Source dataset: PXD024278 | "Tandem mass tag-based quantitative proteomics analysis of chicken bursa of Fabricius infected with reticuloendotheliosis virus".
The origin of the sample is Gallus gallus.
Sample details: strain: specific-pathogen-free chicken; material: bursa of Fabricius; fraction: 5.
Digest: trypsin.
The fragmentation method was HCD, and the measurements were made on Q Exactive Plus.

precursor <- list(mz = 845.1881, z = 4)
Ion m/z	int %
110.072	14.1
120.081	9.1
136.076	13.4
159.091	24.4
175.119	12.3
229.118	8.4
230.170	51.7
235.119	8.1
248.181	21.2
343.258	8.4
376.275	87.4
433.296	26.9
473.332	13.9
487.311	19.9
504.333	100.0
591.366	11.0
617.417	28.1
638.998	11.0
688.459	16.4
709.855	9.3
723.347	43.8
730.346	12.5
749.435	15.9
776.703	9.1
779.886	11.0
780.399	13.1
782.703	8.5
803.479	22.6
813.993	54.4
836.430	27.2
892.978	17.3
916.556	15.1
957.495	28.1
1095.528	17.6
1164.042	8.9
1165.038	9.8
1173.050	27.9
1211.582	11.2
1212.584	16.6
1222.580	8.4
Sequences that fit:
1. (tmt)-LHESQEEEPHILLEC(cam)DSSVLDAIQK(tmt) - 99%
Mods: a TMT 6/10/11-plex tag on the N-terminus, carbamidomethylation on C15 and a TMT 6/10/11-plex tag on K25 | Elemental formula: C140[13C]8H239N35[15N]2O50S | Mass error: +0.2 ppm | Cleavages seen: 14 of 24 | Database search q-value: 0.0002 | Protein: IBA57 homolog, iron-sulfur cluster assembly (IBA57, A0A8V1A585) | Protein's organism: Gallus gallus | Order not fixed by the main ion series: H2-E8, P9-H10, C15-D16, S17-V19
Marked peaks:
mz,ion
110.07,H immonium
229.12,int LD
230.17,intact tag
235.12,int PH
343.26,b1
376.28,y1
487.31,y2-NH3
504.33,y2
617.42,y3
688.46,y4
723.35,b10^2
730.35,b16^3
779.89,b11^2
803.48,y5
836.43,b12^2
892.98,b13^2
916.56,y6
957.50,b14^2
1173.05,b18-H2O^2
1211.58,b8
1212.58,b8 iso1
1222.58,b19-H2O^2